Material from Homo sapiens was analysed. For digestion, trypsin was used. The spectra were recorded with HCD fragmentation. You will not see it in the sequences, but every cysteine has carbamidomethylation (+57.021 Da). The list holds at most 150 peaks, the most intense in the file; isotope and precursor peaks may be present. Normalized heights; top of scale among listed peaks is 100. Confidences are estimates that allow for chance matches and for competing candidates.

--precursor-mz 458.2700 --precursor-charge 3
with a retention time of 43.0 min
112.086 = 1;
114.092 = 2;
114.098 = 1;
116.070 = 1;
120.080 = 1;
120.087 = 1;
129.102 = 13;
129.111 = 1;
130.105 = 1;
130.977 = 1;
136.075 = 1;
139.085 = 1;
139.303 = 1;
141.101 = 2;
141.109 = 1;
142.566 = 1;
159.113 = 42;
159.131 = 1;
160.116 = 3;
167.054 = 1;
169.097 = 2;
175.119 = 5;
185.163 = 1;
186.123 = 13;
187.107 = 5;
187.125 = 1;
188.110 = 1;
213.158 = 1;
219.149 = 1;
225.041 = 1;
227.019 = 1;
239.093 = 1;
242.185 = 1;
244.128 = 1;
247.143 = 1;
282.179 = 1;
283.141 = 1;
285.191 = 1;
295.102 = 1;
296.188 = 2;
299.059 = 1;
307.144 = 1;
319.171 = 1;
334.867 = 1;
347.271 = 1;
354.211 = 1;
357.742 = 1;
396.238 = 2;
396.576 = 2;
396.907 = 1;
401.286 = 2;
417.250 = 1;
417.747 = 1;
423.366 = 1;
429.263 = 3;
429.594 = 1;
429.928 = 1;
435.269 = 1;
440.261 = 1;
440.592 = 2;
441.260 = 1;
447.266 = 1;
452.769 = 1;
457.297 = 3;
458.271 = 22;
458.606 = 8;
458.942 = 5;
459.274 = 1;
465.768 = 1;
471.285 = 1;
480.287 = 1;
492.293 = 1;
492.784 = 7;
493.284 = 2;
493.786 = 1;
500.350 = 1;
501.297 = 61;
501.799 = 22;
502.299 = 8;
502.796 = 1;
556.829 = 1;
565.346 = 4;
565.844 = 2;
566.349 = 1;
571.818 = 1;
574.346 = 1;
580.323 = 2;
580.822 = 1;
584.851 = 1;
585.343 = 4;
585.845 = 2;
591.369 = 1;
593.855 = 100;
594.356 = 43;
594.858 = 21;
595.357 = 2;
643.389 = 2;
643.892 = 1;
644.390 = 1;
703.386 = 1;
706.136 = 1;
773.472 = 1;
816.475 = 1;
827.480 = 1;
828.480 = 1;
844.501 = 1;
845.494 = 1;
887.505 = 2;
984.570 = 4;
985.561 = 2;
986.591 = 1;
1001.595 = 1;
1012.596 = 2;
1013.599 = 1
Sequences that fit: {"SVGKPALERFLR": 0.90}
PTMs: none; Molecular formula: C62H105N19O16; Monoisotopic mass: 1371.7987 Da; Intensity explained: 89%; Bond coverage: 9 of 11; Species: Homo sapiens; Observed mass: 1371.788 Da
Peak identities:
593.855 y10++
501.297 y8++
594.356 y10++ isotope
159.113 a2
458.271 precursor+++
501.799 y8++ isotope
594.858 y10++ 2nd isotope
186.123 int. GK
458.606 precursor+++ isotope
502.299 y8++ 2nd isotope
492.784 y8-NH3++
175.119 y1
187.107 b2
458.942 precursor+++ 2nd isotope
984.570 y8-NH3
585.343 y10-NH3++
565.346 y9++
429.263 y11+++
160.116 a2 isotope
169.097 b2-H2O
595.357 y10++ 3rd isotope
565.844 y9++ isotope
396.576 y10+++ isotope
396.238 y10+++
887.505 y7-NH3
643.389 y11++
296.188 y4++
493.284 y8-NH3++ isotope
585.845 y10-NH3++ isotope
120.080 imm F
429.594 y11+++ isotope
1001.595 y8
703.386 y5-NH3
452.769 y7++
816.475 y6-NH3
187.125 int. GK isotope
435.269 y3
591.369 y4
493.786 y8-NH3++ 2nd isotope
429.928 y11+++ 2nd isotope
584.851 y10-H2O++
459.274 precursor+++ 3rd isotope
396.907 y10+++ 2nd isotope
492.293 y8-H2O++
643.892 y11++ isotope
574.346 y4-NH3
417.250 y6++
244.128 b3
566.349 y9++ 2nd isotope
502.796 y8++ 3rd isotope
644.390 y11++ 2nd isotope
354.211 b4-H2O
556.829 y9-NH3++
285.191 int. VGK
282.179 int. PAL
112.086 imm R-NH3
188.110 b2 isotope